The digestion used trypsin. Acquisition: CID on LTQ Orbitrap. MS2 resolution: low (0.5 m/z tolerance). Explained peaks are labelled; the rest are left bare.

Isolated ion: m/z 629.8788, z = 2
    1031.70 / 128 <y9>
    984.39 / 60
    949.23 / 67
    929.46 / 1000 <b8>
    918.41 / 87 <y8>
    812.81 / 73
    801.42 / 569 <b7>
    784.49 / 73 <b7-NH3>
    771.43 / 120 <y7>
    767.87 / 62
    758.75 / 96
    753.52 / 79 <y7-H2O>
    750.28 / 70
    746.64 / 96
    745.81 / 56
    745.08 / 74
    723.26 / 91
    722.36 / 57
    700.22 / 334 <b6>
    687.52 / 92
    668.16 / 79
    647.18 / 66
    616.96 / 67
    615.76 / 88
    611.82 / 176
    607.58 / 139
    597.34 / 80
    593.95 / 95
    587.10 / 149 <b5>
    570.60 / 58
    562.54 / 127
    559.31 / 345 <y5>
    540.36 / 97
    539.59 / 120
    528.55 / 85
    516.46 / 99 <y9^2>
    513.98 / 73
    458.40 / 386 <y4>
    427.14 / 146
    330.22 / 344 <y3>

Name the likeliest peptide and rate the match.
NILFVITKPDV 99%

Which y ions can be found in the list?
y3, y4, y5, y7, y8 and y9.